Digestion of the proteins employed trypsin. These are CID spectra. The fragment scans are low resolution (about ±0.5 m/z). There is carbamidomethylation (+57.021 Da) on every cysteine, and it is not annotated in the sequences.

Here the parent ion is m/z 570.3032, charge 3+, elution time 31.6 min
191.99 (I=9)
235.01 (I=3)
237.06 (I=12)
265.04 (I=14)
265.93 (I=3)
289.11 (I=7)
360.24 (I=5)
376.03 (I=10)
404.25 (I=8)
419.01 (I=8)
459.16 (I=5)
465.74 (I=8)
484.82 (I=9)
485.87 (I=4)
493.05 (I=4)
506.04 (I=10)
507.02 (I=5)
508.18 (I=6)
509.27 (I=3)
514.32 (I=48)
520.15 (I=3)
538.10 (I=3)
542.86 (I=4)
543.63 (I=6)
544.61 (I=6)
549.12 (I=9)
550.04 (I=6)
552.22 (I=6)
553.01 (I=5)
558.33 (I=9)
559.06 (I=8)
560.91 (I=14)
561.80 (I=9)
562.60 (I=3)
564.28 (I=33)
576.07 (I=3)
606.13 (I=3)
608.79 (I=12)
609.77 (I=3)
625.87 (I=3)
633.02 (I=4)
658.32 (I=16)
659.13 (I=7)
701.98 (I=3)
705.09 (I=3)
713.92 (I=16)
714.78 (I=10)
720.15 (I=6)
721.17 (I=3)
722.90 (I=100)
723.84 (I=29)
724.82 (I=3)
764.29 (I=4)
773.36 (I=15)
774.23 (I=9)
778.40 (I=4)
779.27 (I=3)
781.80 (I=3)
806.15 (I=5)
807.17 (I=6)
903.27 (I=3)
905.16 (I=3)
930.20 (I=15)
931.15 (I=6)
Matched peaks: {"289.11": "y3 +AAK", "360.24": "y4 +A", "459.16": "y5 +V", "404.25": "y8++ +SNM[+15.9949]", "608.79": "y12++", "658.32": "y13++ +V", "722.90": "y14++ +E", "265.04": "b2 +YT", "625.87": "b11++", "713.92": "y14-H2O++", "376.03": "b3-H2O", "237.06": "a2", "564.28": "p-H2O+++"}
Top candidate: YTEVKPALSNM[+15.9949]VAAAK
Confidence in the match: 99%
Matched intensity: 40%; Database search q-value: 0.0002